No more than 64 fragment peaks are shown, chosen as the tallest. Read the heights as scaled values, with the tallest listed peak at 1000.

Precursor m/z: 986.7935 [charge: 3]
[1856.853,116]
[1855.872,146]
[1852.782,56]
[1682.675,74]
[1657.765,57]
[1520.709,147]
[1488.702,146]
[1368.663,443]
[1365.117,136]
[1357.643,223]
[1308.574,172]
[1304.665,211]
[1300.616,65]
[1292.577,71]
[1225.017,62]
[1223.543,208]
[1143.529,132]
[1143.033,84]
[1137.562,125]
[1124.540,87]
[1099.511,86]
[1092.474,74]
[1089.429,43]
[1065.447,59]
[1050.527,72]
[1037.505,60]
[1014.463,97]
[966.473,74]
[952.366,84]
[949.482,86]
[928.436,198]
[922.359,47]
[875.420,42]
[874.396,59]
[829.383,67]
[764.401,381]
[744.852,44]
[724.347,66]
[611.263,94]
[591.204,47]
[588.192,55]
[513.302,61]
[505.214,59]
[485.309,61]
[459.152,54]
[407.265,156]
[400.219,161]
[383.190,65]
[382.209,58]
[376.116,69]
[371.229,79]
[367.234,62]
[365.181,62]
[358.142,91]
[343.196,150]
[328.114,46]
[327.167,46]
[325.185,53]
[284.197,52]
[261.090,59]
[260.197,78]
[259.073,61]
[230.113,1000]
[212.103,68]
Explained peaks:
230.113,b2
764.401,y6
1357.643,y12
1223.543,y22²⁺
928.436,y16²⁺
1308.574,y24²⁺
400.219,b4
407.265,y3
343.196,b3
1520.709,y13
1855.872,y16
1365.117,y25²⁺
1143.529,y21²⁺ iso1
1137.562,y10
1014.463,y18²⁺
358.142,int PC(+58.01)V
949.482,y8
1099.511,y20²⁺
1143.033,y21²⁺
260.197,y2
1050.527,y9
212.103,b2-H2O
829.383,y14²⁺
1300.616,y11
383.190,b4-NH3
259.073,int PC(+58.01)
485.309,a5
513.302,b5
505.214,int PC(+58.01)VF
261.090,int C(+58.01)V
382.209,b4-H2O
1657.765,y14
325.185,b3-H2O
284.197,int LGI
Rank 1: TQLGIC(+58.01)SGIGDPTHYGYSTGQPC(+58.01)VFIK (0.99)
PTMs: carboxymethylation on C6 and carboxymethylation on C23
Formula: C130H196N32O43S2
Share of listed intensity explained: 65%
Bonds covered: 18 of 26
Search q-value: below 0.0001
Protein: Sodium/potassium-transporting ATPase subunit beta (ATP1B2, U3BNL0)
Stretches of unproven order: T1-Q2, G8-I9, G10-D11, P12-T13, G20-Q21, P22-V24, I26-K27

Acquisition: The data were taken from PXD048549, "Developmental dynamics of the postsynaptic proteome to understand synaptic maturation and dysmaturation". Species in the dataset: Callithrix jacchus and Mus musculus. Conditions of this sample: health: normal; time: adult; extract: postsynaptic density fraction. Proteins were proteolysed with trypsin. Instrument: Q Exactive HF-X (fragmentation by HCD).